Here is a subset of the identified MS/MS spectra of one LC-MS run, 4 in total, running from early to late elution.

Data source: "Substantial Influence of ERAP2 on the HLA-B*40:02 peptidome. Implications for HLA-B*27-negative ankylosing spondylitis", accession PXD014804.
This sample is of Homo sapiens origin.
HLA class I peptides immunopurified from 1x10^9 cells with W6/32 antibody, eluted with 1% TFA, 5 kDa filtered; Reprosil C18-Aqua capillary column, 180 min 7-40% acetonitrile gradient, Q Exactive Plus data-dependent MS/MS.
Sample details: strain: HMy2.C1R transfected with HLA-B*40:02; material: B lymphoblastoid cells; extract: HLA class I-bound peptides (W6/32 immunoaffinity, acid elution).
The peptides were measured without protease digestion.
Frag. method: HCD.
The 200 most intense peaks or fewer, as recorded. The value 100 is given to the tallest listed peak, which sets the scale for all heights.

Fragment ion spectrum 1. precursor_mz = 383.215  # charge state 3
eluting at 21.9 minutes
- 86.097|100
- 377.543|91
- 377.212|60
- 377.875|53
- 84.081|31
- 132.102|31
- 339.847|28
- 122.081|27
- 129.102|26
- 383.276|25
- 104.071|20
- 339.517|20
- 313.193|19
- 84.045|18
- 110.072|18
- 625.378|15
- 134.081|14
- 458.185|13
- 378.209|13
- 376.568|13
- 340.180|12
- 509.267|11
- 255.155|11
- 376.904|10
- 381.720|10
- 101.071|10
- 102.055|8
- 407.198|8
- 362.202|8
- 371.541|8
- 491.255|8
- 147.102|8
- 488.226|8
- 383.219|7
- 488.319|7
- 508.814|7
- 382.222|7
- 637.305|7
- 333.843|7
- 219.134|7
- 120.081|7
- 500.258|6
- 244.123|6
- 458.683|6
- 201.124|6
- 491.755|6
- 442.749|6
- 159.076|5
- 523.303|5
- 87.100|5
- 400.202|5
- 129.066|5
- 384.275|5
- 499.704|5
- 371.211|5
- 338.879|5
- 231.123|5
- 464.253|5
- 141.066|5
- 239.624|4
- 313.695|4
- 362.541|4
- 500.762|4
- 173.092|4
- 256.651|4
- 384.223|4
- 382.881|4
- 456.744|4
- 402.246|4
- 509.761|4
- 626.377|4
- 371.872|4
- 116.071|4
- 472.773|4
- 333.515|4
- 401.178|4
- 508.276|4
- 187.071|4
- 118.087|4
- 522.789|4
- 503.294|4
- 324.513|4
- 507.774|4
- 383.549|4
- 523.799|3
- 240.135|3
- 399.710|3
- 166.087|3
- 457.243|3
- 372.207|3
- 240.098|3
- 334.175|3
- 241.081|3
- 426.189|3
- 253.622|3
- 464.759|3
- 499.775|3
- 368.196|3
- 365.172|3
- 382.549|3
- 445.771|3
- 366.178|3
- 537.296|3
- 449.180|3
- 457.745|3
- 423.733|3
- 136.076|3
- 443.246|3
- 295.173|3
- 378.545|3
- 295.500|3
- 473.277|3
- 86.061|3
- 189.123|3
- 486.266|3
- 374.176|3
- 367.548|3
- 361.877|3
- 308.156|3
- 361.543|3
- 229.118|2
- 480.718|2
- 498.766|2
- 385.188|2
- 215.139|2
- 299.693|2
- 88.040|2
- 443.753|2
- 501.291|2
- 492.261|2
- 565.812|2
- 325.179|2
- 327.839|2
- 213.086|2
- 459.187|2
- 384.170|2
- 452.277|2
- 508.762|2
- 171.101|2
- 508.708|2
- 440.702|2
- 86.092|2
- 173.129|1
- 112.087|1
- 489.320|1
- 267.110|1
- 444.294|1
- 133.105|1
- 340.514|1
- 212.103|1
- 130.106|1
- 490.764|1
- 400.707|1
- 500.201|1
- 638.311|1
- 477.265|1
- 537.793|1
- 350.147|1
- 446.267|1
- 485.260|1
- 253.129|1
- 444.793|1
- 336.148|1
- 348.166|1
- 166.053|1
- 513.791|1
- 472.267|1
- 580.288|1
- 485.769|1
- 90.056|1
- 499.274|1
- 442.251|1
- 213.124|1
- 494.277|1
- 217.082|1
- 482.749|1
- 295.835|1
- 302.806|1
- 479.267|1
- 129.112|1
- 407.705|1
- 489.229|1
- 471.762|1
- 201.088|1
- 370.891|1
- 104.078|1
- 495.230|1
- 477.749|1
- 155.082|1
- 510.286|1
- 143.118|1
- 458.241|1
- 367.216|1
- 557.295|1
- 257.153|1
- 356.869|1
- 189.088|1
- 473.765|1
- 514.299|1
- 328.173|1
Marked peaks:
132.102 y1 +L
219.134 y2 +S
488.319 y4 +RI
625.378 y5 +H
313.193 y5^2
445.771 y7^2 +KH
510.286 y8^2 +E
201.124 y2-H2O
501.291 y8-H2O^2
240.098 b2-H2O
241.081 b2-NH3
368.196 b3-H2O
253.129 b4-H2O^2
253.622 b4-NH3^2
399.710 b6-H2O^2
400.202 b6-NH3^2
456.744 b7-NH3^2
500.258 b8-NH3^2
101.071 a1
377.212 precursor-H2O^3
377.543 precursor-NH3^3
383.219 precursor^3
84.045 imm E-H2O
84.081 imm K-NH3
86.097 imm L/I
102.055 imm E
110.072 imm H
112.087 imm R-NH3
129.112 imm R
87.100 imm L/I M+1
133.105 y1 M+1
313.695 y5^2 M+1
377.875 precursor-NH3^3 M+1
378.209 precursor-NH3^3 M+2
378.545 precursor-NH3^3 M+3
400.707 b6-NH3^2 M+1
457.243 b7-NH3^2 M+1
457.745 b7-NH3^2 M+2
489.320 y4 M+1
500.762 b8-NH3^2 M+1
626.377 y5 M+1
Call: QEKHHRISL (0.99)

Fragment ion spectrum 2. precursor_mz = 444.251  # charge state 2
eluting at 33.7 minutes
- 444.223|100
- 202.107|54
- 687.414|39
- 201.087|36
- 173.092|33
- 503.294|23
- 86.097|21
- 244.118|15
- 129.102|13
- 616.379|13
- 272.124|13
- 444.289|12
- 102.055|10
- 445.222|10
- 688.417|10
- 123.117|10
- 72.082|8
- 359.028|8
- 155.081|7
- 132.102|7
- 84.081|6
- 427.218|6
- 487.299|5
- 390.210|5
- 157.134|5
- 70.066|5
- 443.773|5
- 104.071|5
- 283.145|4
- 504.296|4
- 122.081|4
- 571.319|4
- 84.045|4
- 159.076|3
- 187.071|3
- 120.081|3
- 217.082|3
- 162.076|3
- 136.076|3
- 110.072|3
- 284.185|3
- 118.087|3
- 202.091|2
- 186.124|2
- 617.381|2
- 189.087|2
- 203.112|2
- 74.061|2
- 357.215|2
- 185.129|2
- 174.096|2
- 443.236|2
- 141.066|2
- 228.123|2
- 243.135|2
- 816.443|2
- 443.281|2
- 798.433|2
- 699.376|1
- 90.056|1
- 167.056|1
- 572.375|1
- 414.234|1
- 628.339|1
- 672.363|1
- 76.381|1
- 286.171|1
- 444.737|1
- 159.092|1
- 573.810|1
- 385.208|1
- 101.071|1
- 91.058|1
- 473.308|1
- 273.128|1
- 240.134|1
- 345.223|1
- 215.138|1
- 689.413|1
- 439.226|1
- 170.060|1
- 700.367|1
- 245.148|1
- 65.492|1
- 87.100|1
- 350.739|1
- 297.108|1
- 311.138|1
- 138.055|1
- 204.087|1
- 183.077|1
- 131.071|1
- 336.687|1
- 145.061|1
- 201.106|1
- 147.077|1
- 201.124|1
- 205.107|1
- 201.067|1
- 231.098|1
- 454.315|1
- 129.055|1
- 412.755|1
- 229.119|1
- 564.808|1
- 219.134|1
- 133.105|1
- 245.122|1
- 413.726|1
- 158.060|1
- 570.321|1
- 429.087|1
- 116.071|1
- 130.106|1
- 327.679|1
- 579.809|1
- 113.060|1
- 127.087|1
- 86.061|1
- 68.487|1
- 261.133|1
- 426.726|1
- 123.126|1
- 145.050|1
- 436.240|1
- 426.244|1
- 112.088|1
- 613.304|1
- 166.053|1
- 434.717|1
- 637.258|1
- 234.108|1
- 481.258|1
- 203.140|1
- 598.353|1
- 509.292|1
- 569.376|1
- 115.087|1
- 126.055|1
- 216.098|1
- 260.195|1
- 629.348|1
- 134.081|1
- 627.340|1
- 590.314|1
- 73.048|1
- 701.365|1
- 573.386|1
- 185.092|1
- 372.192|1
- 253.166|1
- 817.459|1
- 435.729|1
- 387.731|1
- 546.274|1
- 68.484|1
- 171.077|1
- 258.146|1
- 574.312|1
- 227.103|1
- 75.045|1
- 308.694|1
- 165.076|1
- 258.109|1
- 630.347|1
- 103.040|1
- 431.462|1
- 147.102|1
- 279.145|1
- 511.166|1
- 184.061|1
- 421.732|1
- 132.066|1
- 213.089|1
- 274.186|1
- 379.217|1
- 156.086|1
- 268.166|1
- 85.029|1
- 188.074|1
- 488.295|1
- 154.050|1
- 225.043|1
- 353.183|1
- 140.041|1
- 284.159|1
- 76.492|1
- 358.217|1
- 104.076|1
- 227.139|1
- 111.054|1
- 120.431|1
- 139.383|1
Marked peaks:
90.056 y1 +A
147.077 y2 +G
234.108 y3 +S
390.210 y4 +R
503.294 y5 +I
616.379 y6 +I
308.694 y6^2
687.414 y7 +A
201.087 b2 +AE
272.124 b3 +A
385.208 b4 +I
216.098 y3-H2O
183.077 b2-H2O
173.092 a2
357.215 a4
145.061 int. SG
157.134 int. AI-CO
185.129 int. AI
454.315 int. AIIR
84.045 imm E-H2O
86.097 imm L/I
102.055 imm E
112.088 imm R-NH3
87.100 imm L/I M+1
174.096 a2 M+1
202.091 b2 M+1
273.128 b3 M+1
358.217 a4 M+1
504.296 y5 M+1
617.381 y6 M+1
688.417 y7 M+1
Call: AEAIIRSGA (0.90); else AEALSQRL (0.10)
Another sequence also explains some of the peaks.

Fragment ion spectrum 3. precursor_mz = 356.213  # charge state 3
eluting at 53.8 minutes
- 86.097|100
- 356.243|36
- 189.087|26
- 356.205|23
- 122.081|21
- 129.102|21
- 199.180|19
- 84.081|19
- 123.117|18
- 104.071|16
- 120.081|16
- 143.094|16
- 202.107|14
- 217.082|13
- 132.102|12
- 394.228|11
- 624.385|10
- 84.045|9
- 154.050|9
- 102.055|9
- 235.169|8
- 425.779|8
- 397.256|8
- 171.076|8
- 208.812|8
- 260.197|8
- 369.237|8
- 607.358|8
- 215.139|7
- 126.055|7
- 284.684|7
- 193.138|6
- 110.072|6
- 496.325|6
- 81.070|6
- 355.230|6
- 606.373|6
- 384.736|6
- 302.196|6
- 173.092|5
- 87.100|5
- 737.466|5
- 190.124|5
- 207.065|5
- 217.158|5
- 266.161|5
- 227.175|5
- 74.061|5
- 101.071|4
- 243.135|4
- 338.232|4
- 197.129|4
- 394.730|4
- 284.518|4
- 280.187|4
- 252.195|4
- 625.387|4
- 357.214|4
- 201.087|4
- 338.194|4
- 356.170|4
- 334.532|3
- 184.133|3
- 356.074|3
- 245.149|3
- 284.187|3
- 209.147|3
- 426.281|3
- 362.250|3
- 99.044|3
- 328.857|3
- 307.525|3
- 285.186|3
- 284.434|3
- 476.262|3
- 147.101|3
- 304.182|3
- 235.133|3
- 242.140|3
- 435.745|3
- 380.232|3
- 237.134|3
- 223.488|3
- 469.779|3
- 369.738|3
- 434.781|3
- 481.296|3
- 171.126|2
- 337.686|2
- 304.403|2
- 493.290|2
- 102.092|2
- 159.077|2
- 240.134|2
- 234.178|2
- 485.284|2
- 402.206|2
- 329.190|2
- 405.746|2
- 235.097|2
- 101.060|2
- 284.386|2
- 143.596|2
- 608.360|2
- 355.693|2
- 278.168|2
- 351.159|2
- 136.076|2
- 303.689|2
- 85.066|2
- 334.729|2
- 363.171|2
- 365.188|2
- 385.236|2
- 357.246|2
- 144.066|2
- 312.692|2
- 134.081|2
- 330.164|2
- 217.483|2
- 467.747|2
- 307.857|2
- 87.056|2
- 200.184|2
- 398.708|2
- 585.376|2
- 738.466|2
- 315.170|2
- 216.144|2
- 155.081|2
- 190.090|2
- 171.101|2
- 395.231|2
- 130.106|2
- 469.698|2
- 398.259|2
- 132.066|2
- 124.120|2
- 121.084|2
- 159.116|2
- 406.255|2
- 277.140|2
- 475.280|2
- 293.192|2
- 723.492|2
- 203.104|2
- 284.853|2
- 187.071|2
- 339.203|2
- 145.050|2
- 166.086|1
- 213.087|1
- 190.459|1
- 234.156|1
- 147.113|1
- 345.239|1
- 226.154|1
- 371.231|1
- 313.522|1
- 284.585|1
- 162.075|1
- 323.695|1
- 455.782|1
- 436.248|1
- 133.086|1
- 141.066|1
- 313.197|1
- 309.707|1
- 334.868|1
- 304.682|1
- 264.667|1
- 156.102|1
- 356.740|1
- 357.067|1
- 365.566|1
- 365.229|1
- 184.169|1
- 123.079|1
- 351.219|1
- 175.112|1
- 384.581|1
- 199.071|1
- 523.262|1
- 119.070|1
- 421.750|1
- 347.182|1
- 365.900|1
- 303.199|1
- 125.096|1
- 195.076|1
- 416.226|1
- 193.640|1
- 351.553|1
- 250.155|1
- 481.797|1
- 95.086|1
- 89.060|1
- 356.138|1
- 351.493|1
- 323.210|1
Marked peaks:
132.102 y1 +L
260.197 y2 +K
397.256 y3 +H
496.325 y4 +V
624.385 y5 +Q
312.692 y5^2
737.466 y6 +I
369.237 y6^2
425.779 y7^2 +L
284.187 y7^3
217.082 b2 +SE
330.164 b3 +L
380.232 y3-NH3
607.358 y5-NH3
304.182 y5-NH3^2
481.296 y8-H2O^2
199.071 b2-H2O
189.087 a2
365.229 int. VHK
493.290 int. QVHK
84.045 imm E-H2O
84.081 imm K-NH3
86.097 imm L/I
101.071 imm Q
102.055 imm E
110.072 imm H
87.100 imm L/I M+1
190.090 a2 M+1
304.682 y5-NH3^2 M+1
313.197 y5^2 M+1
369.738 y6^2 M+1
398.259 y3 M+1
426.281 y7^2 M+1
481.797 y8-H2O^2 M+1
608.360 y5-NH3 M+1
625.387 y5 M+1
738.466 y6 M+1
Call: SELIQVHKL (0.99)

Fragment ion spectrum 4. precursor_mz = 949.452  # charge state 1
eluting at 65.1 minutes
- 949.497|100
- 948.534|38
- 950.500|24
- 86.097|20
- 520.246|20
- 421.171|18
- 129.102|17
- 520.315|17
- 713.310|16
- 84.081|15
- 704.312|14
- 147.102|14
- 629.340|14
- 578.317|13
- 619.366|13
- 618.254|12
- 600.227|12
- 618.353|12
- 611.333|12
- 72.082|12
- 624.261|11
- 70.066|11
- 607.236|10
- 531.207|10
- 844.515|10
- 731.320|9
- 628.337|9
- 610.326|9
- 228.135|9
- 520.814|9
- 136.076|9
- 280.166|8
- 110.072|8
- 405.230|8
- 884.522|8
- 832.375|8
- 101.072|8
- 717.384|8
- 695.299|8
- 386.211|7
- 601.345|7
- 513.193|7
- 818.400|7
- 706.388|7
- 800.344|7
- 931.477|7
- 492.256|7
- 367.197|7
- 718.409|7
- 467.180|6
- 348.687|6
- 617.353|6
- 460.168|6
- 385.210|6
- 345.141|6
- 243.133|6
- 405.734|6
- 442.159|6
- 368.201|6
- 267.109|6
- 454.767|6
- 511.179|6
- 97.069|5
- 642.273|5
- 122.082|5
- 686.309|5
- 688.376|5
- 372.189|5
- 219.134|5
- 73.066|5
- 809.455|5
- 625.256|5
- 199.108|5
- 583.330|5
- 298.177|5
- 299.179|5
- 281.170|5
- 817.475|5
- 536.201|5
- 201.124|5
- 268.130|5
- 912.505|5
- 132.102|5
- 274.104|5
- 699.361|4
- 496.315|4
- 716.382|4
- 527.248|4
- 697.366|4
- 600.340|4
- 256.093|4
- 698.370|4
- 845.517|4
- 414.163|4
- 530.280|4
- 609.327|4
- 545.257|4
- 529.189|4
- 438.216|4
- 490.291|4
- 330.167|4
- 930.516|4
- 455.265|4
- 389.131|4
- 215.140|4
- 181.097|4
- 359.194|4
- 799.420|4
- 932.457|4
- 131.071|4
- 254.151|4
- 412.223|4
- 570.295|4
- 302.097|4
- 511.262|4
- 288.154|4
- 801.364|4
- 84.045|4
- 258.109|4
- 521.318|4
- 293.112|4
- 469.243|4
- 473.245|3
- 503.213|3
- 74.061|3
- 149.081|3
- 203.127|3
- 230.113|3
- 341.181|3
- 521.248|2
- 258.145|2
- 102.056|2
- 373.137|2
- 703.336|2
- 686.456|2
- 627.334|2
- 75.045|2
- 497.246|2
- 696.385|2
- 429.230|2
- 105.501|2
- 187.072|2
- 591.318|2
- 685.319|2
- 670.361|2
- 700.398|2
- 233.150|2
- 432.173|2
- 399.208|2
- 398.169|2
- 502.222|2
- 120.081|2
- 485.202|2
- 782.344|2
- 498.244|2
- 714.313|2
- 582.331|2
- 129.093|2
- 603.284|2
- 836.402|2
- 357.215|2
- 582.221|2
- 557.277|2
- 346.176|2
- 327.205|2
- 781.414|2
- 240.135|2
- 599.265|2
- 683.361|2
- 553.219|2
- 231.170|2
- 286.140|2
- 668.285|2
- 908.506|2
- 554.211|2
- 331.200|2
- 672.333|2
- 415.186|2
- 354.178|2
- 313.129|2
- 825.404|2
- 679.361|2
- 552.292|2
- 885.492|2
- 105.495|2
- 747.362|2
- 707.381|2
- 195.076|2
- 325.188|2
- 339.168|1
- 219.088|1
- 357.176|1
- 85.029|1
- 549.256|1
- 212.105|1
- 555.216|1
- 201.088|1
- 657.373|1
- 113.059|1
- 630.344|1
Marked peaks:
132.102 y1 +L
219.134 y2 +S
490.291 y5 +ASL
187.072 b2 +GE
302.097 b3 +D
389.131 b4 +S
460.168 b5 +A
531.207 b6 +A
731.320 b8 +SL
201.124 y2-H2O
442.159 b5-H2O
513.193 b6-H2O
600.227 b7-H2O
713.310 b8-H2O
800.344 b9-H2O
274.104 a3
432.173 a5
503.213 a6
84.045 imm E-H2O
86.097 imm L/I
102.056 imm E
714.313 b8-H2O M+1
Call: GEDSAASLSL (0.98)